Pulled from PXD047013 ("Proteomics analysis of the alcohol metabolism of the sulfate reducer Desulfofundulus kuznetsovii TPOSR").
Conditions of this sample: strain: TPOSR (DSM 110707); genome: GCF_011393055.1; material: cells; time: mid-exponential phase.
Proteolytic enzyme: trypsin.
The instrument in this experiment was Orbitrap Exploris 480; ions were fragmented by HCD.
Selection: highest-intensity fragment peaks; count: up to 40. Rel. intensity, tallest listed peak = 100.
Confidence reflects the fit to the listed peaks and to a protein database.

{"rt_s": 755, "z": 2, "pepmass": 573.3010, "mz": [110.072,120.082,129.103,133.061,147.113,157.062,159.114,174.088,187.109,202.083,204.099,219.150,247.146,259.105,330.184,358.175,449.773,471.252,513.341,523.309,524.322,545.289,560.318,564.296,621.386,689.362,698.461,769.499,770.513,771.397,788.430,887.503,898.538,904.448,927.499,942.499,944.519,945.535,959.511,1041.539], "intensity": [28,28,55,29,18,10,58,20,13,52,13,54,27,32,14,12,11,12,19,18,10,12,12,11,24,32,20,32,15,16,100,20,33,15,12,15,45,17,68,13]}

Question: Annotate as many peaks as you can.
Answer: y1 +N (133.06), y2 +A (204.10), y5 +RVT (560.32), y6 +E (689.36), y7 +V (788.43), y8 +V (887.50), y9 +G (944.52), b2 +NS (202.08), b3 +G (259.11), b4 +V (358.18), b9 (942.50), y7-NH3 (771.40), y9-NH3 (927.50), a2 (174.09), prec-H2O++ (564.30)

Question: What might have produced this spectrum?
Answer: NSGVVERVTAN (confidence 98%)